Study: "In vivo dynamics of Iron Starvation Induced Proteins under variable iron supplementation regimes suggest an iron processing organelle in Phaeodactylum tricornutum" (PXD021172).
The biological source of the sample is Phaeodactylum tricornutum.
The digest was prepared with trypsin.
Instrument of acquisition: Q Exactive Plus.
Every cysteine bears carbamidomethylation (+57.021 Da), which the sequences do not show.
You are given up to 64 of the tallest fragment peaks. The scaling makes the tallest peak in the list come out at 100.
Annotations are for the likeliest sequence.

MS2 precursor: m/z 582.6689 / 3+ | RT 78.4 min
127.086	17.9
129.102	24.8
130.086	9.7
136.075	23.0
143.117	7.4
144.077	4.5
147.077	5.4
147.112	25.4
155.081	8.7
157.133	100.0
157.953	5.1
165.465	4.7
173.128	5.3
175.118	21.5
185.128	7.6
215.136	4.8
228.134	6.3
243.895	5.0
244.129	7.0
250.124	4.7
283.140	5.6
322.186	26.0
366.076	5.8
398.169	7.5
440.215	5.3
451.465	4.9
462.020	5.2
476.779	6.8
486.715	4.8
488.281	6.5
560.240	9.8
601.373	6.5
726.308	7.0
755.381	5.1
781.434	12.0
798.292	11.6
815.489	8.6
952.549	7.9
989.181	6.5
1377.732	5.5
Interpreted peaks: 147.112: y(1)+ +K, 488.281: y(4)+ +NNL, 601.373: y(5)+ +L, 815.489: y(7)+ +TL, 952.549: y(8)+ +H, 476.779: y(8)++, 781.434: y(14)++, 185.128: b(2)+ +AI, 129.102: y(1)-H2O+, 130.086: y(1)-NH3+, 157.133: a(2)+, 127.086: GP-CO internal, 155.081: GP internal, 228.134: LN internal, 283.140: GPQ internal, 440.215: PQDV internal
Best match: AIGPQDVLHTLLNNLK (0.90)
Error: +0.7 ppm | Intensity explained: 57% | Protein: Splicing factor 3B subunit 1 (PHATRDRAFT_16704, B7GDD7) | Organism: Phaeodactylum tricornutum